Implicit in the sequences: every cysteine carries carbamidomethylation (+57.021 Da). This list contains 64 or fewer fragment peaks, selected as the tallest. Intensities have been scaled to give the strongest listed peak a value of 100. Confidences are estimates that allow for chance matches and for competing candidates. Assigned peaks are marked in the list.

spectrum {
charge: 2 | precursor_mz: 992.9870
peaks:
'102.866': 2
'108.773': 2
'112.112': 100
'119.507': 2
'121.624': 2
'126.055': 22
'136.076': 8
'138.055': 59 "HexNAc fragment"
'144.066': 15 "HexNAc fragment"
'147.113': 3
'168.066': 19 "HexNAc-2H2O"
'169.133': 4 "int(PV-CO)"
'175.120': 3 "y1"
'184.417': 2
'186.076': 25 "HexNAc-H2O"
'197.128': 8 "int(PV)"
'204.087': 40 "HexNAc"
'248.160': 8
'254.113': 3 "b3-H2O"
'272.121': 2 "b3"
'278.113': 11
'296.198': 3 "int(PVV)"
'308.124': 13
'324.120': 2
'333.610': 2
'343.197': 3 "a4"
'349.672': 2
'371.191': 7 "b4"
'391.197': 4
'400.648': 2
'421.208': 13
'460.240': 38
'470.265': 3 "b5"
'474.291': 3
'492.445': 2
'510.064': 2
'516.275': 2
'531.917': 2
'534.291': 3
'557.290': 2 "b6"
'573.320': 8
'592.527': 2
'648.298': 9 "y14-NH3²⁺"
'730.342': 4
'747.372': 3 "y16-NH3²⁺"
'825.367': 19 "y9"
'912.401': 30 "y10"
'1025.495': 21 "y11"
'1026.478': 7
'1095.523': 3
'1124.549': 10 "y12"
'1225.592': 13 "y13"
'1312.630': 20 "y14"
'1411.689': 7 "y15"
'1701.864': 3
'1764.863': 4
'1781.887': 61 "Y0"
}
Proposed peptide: SSPVVSTVLSGSSGSSSTR with O-linked sugar of composition HexNAc1 (+203.079 Da); the site is not settled, 90%
Precursor neutral mass: 1983.959 Da

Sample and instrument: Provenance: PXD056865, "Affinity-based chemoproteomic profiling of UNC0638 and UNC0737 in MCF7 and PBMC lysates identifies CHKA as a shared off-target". The sample material stems from Homo sapiens. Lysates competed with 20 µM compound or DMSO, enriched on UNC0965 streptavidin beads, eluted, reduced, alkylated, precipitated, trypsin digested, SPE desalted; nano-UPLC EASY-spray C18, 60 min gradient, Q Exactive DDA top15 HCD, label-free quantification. Sample details: strain: MCF7; material: whole cell lysate; extract: affinity pull-down on immobilised UNC0965 (biotinylated UNC0638). Enzyme used for proteolysis: trypsin. MS used: Q Exactive. Fragment peaks have been charge-reduced to 1+ wherever their charge could be determined.